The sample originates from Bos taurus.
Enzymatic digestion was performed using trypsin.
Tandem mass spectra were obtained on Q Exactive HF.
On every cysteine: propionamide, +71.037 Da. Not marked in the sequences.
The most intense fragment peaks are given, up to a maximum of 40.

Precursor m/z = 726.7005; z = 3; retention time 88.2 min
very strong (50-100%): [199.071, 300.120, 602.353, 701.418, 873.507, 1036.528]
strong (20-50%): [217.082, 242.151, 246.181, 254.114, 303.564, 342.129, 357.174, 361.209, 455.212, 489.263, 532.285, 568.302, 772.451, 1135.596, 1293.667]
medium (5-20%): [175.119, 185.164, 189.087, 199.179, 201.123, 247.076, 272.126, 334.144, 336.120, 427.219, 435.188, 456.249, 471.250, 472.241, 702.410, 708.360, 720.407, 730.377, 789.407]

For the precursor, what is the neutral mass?
Computed: 2177.080 Da. Method: (m/z − 1.00728) × 3.

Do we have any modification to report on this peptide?
Yes. On the peptide: dioxidation on M12.

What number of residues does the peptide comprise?
20 residues in total.

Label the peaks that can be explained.
y2 +VK = 246.181, y3 +D = 361.209, y4 +Q = 489.263, y5 +L = 602.353, y6 +V = 701.418, y7 +A = 772.451, y8 +T = 873.507, y9 +M[Dioxidation] = 1036.528, y10 +V = 1135.596, y10^2 = 568.302, y12 +SA = 1293.667, b2 +DT = 217.082, y4-18 = 471.250, y4-17 = 472.241, b2-18 = 199.071, b3-18 = 300.120, a2 = 189.087, LS internal = 201.123, LQ internal = 242.151, AVM[Dioxidation] internal = 334.144, M[Dioxidation]TA internal = 336.120, PDE internal = 342.129, LQD internal = 357.174, AVM[Dioxidation]T internal = 435.188, PDEL internal = 455.212

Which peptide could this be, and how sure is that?
DTTPDELLSAVM[Dioxidation]TAVLQDVK (90%)

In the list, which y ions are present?
y2, y3, y4, y5, y6, y7, y8, y9, y10 and y12.

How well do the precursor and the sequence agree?
Since the calculated m/z is 726.6997, the error works out to +1.1 ppm.

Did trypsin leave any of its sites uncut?
No.

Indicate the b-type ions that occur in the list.
b2.